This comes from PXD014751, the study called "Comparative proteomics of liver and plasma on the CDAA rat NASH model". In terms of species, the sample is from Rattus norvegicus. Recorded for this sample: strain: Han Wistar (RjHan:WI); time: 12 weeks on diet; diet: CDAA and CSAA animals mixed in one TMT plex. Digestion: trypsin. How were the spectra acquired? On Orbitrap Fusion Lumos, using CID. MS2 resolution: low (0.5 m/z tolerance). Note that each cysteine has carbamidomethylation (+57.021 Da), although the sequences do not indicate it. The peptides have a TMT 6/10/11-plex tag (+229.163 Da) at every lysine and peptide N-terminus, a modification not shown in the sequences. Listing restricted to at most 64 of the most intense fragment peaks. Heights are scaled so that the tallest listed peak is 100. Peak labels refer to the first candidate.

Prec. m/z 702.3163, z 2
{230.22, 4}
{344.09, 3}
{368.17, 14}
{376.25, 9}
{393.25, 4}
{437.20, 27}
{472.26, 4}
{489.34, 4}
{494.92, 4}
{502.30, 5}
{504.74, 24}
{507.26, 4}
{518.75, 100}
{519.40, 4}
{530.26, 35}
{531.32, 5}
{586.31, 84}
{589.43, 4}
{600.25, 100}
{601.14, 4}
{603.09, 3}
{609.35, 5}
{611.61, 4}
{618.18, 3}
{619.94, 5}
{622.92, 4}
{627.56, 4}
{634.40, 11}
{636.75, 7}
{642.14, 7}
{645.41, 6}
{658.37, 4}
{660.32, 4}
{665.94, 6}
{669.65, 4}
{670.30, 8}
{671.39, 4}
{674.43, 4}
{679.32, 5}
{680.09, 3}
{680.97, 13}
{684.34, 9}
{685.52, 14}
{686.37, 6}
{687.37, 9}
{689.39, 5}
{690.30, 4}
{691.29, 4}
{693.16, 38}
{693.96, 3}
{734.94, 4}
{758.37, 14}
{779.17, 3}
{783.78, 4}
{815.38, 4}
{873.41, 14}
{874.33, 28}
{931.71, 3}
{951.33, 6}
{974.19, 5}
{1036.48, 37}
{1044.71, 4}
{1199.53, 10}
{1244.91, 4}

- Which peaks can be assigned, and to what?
  368.17 = y2, 874.33 = y6, 393.25 = b1, 530.26 = b2, 758.37 = b4, 873.41 = b5, 437.20 = b5 2+, 1036.48 = b6, 518.75 = b6 2+, 1199.53 = b7, 600.25 = b7 2+, 609.35 = b3-H2O, 502.30 = a2, 693.16 = p-H2O 2+

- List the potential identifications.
    YHPMDYYW (0.99)